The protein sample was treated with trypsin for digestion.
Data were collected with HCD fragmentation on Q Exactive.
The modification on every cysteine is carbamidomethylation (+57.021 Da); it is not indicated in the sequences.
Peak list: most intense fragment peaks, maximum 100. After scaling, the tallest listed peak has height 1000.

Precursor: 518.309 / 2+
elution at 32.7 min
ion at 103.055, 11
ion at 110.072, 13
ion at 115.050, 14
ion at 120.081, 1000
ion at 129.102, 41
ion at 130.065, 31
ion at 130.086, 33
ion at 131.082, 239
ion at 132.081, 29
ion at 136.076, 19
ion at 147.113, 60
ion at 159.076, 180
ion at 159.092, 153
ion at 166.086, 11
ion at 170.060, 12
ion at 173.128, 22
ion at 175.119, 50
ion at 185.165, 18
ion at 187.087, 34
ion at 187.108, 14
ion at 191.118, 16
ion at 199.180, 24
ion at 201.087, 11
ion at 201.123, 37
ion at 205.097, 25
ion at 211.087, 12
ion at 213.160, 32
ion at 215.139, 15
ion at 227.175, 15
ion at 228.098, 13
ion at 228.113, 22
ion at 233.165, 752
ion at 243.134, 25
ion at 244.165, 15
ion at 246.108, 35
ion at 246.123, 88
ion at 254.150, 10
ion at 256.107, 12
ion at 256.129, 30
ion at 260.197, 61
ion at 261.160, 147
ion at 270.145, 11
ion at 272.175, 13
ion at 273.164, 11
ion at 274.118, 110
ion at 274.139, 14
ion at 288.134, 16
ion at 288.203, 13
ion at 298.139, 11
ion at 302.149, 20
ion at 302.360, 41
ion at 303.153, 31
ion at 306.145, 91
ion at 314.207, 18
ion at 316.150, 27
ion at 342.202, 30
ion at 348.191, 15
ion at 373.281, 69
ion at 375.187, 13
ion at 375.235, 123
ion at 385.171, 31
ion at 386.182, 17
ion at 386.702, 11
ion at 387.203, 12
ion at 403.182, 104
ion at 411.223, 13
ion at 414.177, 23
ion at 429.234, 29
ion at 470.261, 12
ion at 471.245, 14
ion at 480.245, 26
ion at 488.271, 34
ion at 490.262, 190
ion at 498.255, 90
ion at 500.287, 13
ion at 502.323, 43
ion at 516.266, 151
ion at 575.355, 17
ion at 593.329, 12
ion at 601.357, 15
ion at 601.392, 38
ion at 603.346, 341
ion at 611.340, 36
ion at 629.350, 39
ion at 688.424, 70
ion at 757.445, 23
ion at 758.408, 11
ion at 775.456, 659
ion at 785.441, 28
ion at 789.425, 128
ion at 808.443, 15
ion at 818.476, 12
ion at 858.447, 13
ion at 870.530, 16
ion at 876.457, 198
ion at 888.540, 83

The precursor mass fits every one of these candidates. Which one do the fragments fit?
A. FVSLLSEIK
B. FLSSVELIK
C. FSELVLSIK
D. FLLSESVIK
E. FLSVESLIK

Selected: B, FLSSVELIK.

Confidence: 0.99
Assigned peaks:
120.081 imm F
129.102 y1-H2O+
130.086 y1-NH3+
147.113 y1+
173.128 internal LS-CO
187.108 internal SV
199.180 internal LI-CO
201.123 internal LS
215.139 internal EL-CO
227.175 internal LI
233.165 a2+
243.134 internal EL
256.129 internal SSV-H2O
260.197 y2+
261.160 b2+
274.139 internal SSV
298.139 internal SVE-H2O
316.150 internal SVE
342.202 internal VEL
348.191 b3+
373.281 y3+
403.182 internal SSVE
429.234 internal SVEL
502.323 y4+
601.392 y5+
688.424 y6+
757.445 y7-H2O+
758.408 b7-H2O+
775.456 y7+
870.530 y8-H2O+
888.540 y8+